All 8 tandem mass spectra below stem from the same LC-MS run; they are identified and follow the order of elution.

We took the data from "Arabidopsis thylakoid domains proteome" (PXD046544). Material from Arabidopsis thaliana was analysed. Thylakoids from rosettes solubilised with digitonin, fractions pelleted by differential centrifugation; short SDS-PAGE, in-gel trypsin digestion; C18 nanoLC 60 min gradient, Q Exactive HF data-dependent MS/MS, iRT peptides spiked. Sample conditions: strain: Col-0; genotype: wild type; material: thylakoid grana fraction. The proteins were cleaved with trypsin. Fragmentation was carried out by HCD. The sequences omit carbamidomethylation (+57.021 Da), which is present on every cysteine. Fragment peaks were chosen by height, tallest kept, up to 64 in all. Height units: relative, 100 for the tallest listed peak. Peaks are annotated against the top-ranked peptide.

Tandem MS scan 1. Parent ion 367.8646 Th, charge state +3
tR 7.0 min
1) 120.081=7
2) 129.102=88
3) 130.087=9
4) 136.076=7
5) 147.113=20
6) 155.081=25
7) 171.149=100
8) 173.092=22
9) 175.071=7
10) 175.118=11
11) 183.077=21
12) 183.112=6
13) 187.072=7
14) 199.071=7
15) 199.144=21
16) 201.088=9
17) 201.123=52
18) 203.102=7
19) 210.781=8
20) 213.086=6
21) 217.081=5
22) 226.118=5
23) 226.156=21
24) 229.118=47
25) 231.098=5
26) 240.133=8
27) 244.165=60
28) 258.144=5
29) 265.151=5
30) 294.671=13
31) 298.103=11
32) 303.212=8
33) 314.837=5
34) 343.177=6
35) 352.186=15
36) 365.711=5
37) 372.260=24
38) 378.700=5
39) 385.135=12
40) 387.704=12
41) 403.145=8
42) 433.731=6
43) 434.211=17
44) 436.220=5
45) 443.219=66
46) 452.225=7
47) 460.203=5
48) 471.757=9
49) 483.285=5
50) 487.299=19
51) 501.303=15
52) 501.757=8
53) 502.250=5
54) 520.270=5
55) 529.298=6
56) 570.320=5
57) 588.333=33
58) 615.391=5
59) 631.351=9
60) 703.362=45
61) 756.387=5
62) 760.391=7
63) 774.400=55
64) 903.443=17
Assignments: 147.113 y1 +K, 244.165 y2 +P, 372.260 y3 +K, 501.303 y4 +E, 588.333 y5 +S, 294.671 y5++, 703.362 y6 +D, 352.186 y6++, 774.400 y7 +A, 387.704 y7++, 903.443 y8 +E, 452.225 y8++, 501.757 y9++ +V, 199.144 b2 +VV, 129.102 y1-H2O, 130.087 y1-NH3, 226.156 y2-H2O, 570.320 y5-H2O, 343.177 y6-H2O++, 756.387 y7-H2O, 378.700 y7-H2O++, 443.219 y8-H2O++, 171.149 a2, 173.092 EA-CO internal, 183.077 EA-H2O internal, 187.072 AD internal, 199.071 SE-H2O internal, 201.088 EA internal, 201.123 VE-CO internal, 217.081 SE internal, 229.118 VE internal, 240.133 EK-H2O internal, 258.144 EK internal, 403.145 EADS internal, 460.203 DSEK internal
ID: VVEADSEKPK
Match probability: 99%
Precursor error: +0.6 ppm
Cleavages seen: 9 of 9
Order taken from the database: none

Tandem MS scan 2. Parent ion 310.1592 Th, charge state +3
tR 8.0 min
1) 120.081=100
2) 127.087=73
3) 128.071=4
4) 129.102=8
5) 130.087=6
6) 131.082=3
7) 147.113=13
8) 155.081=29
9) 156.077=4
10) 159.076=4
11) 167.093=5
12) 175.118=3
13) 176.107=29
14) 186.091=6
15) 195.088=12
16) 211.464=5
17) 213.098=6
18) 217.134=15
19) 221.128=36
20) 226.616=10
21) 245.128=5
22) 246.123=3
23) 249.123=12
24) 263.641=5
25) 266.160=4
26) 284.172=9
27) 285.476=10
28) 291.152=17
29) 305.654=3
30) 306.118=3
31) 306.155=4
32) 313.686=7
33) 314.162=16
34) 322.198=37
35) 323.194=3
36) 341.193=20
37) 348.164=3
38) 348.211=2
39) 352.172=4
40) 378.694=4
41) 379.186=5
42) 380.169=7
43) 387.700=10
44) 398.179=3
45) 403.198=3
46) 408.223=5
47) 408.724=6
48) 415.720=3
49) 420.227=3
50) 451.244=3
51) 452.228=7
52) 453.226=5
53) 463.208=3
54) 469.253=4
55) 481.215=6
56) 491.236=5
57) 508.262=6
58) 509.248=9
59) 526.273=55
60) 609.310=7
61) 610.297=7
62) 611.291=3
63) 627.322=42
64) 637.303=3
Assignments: 147.113 y1 +K, 284.172 y2 +H, 341.193 y3 +G, 469.253 y4 +Q, 526.273 y5 +G, 263.641 y5++, 627.322 y6 +T, 314.162 y6++, 387.700 y7++ +F, 291.152 y8+++ +P, 155.081 b2 +GP, 403.198 b4 +FT, 129.102 y1-H2O, 130.087 y1-NH3, 266.160 y2-H2O, 451.244 y4-H2O, 452.228 y4-NH3, 226.616 y4-NH3++, 509.248 y5-NH3, 609.310 y6-H2O, 610.297 y6-NH3, 305.654 y6-NH3++, 378.694 y7-H2O++, 379.186 y7-NH3++, 127.087 a2, 131.082 TG-CO internal, 159.076 TG internal, 167.093 GH-CO internal, 195.088 GH internal, 217.134 PF-CO internal, 221.128 FT-CO internal, 245.128 PF internal, 249.123 FT internal, 380.169 GQGH internal, 120.081 imm(F)
ID: GPFTGQGHK
Match probability: 99%
Precursor error: -0.5 ppm
Cleavages seen: 8 of 8
Order taken from the database: none

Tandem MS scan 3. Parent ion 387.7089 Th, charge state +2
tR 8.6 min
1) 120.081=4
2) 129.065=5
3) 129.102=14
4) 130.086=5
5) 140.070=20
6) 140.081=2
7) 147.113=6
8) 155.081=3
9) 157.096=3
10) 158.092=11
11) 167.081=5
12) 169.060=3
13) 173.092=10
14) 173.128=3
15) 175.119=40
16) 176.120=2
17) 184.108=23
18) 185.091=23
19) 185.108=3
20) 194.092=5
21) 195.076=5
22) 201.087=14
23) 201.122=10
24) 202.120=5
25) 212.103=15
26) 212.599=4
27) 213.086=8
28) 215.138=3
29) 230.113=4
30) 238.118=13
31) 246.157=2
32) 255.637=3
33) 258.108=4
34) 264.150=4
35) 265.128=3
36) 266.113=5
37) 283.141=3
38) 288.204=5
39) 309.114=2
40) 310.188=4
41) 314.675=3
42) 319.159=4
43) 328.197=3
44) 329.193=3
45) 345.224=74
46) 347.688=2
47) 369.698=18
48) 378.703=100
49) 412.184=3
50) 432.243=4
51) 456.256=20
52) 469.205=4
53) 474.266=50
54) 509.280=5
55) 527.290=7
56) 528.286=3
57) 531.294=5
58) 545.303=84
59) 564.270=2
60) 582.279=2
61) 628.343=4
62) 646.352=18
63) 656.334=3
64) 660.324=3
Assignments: 175.119 y1 +R, 288.204 y2 +L, 345.224 y3 +G, 474.266 y4 +E, 545.303 y5 +A, 646.352 y6 +T, 230.113 b2 +QT, 158.092 y1-NH3, 328.197 y3-NH3, 456.256 y4-H2O, 527.290 y5-H2O, 264.150 y5-H2O++, 628.343 y6-H2O, 314.675 y6-H2O++, 212.103 b2-H2O, 213.086 b2-NH3, 283.141 b3-H2O, 412.184 b4-H2O, 469.205 b5-H2O, 202.120 a2, 378.703 parent-H2O++, 155.081 TA-H2O internal, 173.092 TA internal, 201.087 AE internal, 258.108 AEG internal, 176.120 y1 13C
ID: QTAEGLR
Match probability: 99%
Precursor error: +0.1 ppm
Cleavages seen: 6 of 6
From protein: Photosynthetic NDH subunit of lumenal location 2, chloroplastic (PNSL2, Q9XI73)
Protein's organism: Arabidopsis thaliana
Order taken from the database: none

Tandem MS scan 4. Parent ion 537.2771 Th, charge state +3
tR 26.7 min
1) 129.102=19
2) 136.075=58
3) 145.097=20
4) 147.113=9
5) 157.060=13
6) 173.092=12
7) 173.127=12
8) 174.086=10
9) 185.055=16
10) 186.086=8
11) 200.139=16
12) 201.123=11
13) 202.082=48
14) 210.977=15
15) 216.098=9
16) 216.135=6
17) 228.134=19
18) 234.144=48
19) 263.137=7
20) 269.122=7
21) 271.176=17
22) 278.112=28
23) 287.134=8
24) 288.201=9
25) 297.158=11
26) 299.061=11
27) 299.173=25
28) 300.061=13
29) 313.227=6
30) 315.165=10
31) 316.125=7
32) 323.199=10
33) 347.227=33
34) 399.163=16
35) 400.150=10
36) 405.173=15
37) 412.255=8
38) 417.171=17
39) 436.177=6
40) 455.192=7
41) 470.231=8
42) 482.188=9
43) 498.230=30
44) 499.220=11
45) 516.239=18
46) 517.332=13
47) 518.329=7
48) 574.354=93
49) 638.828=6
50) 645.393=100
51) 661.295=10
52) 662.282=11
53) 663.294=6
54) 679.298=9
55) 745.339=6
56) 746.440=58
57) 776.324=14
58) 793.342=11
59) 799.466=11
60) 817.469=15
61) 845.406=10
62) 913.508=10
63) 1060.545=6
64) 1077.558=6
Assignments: 147.113 y1 +K, 234.144 y2 +S, 347.227 y3 +I, 517.332 y5 +GI, 574.354 y6 +G, 645.393 y7 +A, 323.199 y7++, 746.440 y8 +T, 817.469 y9 +A, 202.082 b2 +SN, 316.125 b3 +N, 417.171 b4 +T, 516.239 b5 +V, 679.298 b6 +Y, 793.342 b7 +N, 129.102 y1-H2O, 216.135 y2-H2O, 799.466 y9-H2O, 913.508 y10-H2O, 1077.558 y11-NH3, 185.055 b2-NH3, 399.163 b4-H2O, 400.150 b4-NH3, 498.230 b5-H2O, 661.295 b6-H2O, 662.282 b6-NH3, 776.324 b7-NH3, 174.086 a2, 145.097 AT-CO internal, 173.092 AT internal, 173.127 TV-CO internal, 186.086 NA internal, 201.123 TV internal, 216.098 NT internal, 228.134 GGI internal, 263.137 VY internal, 269.122 NAT-H2O internal, 278.112 YN internal, 287.134 NAT internal, 299.173 AGGI internal, 315.165 NTV internal, 136.075 imm(Y)
ID: SNNTVYNATAGGIISK
Match probability: 99%
Precursor error: -0.8 ppm
Cleavages seen: 13 of 15
Order taken from the database: S1-N2, G12-I13

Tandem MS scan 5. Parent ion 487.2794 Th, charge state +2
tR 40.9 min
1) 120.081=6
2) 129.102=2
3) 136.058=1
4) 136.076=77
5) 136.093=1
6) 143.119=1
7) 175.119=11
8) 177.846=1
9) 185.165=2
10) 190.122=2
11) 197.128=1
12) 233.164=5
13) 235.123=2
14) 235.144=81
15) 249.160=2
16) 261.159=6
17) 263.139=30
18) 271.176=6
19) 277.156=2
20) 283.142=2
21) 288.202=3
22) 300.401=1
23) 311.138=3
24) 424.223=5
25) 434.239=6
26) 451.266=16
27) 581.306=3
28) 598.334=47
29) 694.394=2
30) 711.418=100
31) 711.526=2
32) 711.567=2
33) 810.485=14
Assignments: 175.119 y1 +R, 288.202 y2 +I, 451.266 y3 +Y, 598.334 y4 +F, 711.418 y5 +I, 810.485 y6 +V, 263.139 b2 +YV, 271.176 y2-NH3, 434.239 y3-NH3, 581.306 y4-NH3, 694.394 y5-NH3, 235.144 a2, 233.164 IF-CO internal, 249.160 YI-CO internal, 261.159 IF internal, 277.156 YI internal, 283.142 FY-CO internal, 311.138 FY internal, 424.223 IFY internal, 120.081 imm(F), 136.076 imm(Y)
ID: YVIFYIR
Match probability: 99%
Precursor error: +1.0 ppm
Cleavages seen: 6 of 6
Order taken from the database: none

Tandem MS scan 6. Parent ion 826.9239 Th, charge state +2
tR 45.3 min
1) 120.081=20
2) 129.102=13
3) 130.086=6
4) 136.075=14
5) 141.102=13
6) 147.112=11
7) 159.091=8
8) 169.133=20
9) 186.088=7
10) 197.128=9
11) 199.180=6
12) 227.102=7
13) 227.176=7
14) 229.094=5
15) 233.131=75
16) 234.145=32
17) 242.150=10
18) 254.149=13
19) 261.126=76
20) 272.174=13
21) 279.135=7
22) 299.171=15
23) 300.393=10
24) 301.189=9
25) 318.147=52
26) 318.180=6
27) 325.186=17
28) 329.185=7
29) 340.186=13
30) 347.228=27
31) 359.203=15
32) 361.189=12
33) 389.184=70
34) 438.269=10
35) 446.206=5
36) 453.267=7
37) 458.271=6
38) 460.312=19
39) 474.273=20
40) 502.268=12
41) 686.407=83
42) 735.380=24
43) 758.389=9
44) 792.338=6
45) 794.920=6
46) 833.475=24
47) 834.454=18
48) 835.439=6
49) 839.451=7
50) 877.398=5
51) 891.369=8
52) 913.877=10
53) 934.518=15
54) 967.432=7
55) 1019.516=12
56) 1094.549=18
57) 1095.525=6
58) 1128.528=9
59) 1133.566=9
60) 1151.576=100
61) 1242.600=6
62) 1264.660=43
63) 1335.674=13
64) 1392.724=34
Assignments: 147.112 y1 +K, 234.145 y2 +S, 347.228 y3 +L, 460.312 y4 +I, 686.407 y6 +PE, 833.475 y7 +F, 934.518 y8 +T, 1094.549 y9 +C, 1151.576 y10 +G, 1264.660 y11 +L, 1392.724 y13 +GA, 261.126 b2 +M(ox)L, 318.147 b3 +G, 389.184 b4 +A, 502.268 b5 +L, 967.432 b9, 129.102 y1-H2O, 130.086 y1-NH3, 1133.566 y10-H2O, 197.128 b2-CH4SO, 254.149 b3-CH4SO, 325.186 b4-CH4SO, 438.269 b5-CH4SO, 233.131 a2, 361.189 a4, 474.273 a5, 794.920 parent-CH4SO++, 199.180 IL-CO internal, 227.102 PE internal, 227.176 IL internal, 242.150 LGA internal, 299.171 GALG internal, 340.186 PEI internal, 453.267 PEIL internal, 120.081 imm(F)
ID: M(ox)LGALGCTFPEILSK
Match probability: 99%
Precursor error: +1.1 ppm
Cleavages seen: 12 of 14
Order taken from the database: M1-L2, P10-E11

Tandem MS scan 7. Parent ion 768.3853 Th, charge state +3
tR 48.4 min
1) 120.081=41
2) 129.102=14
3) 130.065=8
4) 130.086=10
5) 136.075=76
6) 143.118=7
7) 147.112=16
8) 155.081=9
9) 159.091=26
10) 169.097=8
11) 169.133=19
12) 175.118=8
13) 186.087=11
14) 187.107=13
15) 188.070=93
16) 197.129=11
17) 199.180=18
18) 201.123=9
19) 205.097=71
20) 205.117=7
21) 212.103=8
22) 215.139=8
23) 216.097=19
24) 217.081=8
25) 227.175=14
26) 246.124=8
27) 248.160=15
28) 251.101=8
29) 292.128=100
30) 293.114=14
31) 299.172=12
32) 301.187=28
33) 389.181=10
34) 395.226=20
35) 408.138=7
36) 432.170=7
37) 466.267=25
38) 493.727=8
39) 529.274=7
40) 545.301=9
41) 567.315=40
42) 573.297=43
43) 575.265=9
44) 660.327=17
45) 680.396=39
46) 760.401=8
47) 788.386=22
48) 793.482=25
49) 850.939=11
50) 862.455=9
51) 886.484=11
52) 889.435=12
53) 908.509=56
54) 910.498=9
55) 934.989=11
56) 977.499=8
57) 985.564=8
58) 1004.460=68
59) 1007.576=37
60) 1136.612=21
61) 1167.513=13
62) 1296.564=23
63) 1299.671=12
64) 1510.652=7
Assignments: 147.112 y1 +K, 248.160 y2 +T, 395.226 y3 +F, 466.267 y4 +A, 567.315 y5 +T, 680.396 y6 +I, 793.482 y7 +L, 908.509 y8 +D, 1007.576 y9 +V, 1136.612 y10 +E, 1299.671 y11 +Y, 573.297 b5, 660.327 b6 +S, 788.386 b7 +Q, 889.435 b8 +T, 1004.460 b9 +D, 1167.513 b10 +Y, 1296.564 b11 +E, 1510.652 b13 +VD, 129.102 y1-H2O, 130.086 y1-NH3, 493.727 b9-H2O++, 575.265 b10-H2O++, 545.301 a5, 169.097 VS-H2O internal, 187.107 VS internal, 197.129 IT-H2O internal, 199.180 LI-CO internal, 201.123 TV internal, 215.139 IT internal, 216.097 SQ internal, 217.081 TD internal, 227.175 LI internal, 293.114 YE internal, 408.138 DYE internal, 432.170 SQTD internal, 120.081 imm(F), 136.075 imm(Y)
ID: SRETVSQTDYEVDLITAFTK
Match probability: 99%
Precursor error: +0.5 ppm
Cleavages seen: 15 of 19
Order taken from the database: S1-V5

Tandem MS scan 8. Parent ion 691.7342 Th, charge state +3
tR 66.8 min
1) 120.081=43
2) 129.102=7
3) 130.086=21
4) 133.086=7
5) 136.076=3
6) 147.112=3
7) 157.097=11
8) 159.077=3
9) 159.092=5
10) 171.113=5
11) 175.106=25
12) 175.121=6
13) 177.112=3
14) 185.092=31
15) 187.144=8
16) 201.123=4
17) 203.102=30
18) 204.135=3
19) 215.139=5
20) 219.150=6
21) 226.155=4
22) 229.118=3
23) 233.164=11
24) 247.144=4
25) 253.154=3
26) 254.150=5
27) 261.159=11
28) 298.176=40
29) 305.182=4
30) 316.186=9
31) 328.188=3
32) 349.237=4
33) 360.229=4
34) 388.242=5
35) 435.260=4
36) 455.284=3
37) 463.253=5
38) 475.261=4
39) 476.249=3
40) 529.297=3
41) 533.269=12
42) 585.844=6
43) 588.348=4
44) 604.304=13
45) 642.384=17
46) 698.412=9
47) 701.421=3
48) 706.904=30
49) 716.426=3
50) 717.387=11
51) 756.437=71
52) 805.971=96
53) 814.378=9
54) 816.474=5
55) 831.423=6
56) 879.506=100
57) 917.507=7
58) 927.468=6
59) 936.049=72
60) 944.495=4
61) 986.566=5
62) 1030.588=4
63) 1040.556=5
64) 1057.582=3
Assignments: 175.121 y1 +R, 388.242 y3 +GR, 831.423 y7, 944.495 y8 +I, 1057.582 y9 +L, 529.297 y9++, 585.844 y10++ +I, 642.384 y11++ +L, 706.904 y12++ +E, 756.437 y13++ +V, 805.971 y14++ +V, 879.506 y15++ +F, 936.049 y16++ +L, 986.566 y17++ +T, 203.102 b2 +TT, 316.186 b3 +L, 463.253 b4 +F, 927.468 y8-NH3, 1040.556 y9-NH3, 185.092 b2-H2O, 298.176 b3-H2O, 175.106 a2, 435.260 a4, 171.113 IG internal, 187.144 TL-CO internal, 201.123 VE-CO internal, 215.139 TL internal, 219.150 FV-CO internal, 229.118 VE internal, 233.164 LF-CO internal, 247.144 FV internal, 261.159 LF internal, 328.188 VVE internal, 360.229 LFV internal, 455.284 VELI internal, 120.081 imm(F), 159.092 imm(W)
ID: TTLFVVELILIGWAEGRR
Match probability: 99%
Precursor error: +1.2 ppm
Cleavages seen: 13 of 17
Order taken from the database: G12-E15, G16-R17